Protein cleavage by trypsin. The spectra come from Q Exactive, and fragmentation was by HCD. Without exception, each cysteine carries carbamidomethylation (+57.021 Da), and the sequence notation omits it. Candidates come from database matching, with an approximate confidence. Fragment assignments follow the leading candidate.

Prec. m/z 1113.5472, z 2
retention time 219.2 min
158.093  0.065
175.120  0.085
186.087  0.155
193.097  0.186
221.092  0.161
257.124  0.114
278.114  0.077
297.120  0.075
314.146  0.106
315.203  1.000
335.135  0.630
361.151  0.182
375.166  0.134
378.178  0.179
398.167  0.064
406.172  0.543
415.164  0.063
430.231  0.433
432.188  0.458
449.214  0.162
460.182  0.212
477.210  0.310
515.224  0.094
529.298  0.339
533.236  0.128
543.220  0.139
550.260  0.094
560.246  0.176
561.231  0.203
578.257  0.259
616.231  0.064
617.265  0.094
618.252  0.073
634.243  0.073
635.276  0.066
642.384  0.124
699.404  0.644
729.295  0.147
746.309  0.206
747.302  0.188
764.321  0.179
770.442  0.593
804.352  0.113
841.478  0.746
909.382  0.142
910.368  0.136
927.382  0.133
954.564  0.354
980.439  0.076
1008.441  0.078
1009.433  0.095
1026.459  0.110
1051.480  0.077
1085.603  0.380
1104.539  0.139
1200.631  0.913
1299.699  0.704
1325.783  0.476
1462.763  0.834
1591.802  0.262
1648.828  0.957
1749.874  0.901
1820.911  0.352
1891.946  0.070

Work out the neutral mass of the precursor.
The m/z less the proton mass (1.00728), all multiplied by 2, is 2225.080 Da.

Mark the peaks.
315.203 → y3
430.231 → y4
529.298 → y5
642.384 → y6
699.404 → y7
770.442 → y8
841.478 → y9
954.564 → y10
1085.603 → y11
1200.631 → y12
1299.699 → y13
1462.763 → y14
1591.802 → y15
1648.828 → y16
1749.874 → y17
1820.911 → y18
1891.946 → y19
221.092 → b2
335.135 → b3
406.172 → b4
477.210 → b5
578.257 → b6
635.276 → b7
764.321 → b8
927.382 → b9
1026.459 → b10
460.182 → b5-NH3
560.246 → b6-H2O
561.231 → b6-NH3
617.265 → b7-H2O
618.252 → b7-NH3
746.309 → b8-H2O
747.302 → b8-NH3
909.382 → b9-H2O
1008.441 → b10-H2O
1009.433 → b10-NH3
193.097 → a2
378.178 → a4
449.214 → a5
550.260 → a6
1104.539 → parent-H2O^2
158.093 → int NA-CO
186.087 → int NA
257.124 → int NAA
278.114 → int YN

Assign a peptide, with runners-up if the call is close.
GYNAATGEYVDMLAAGIVDPAK, 0.99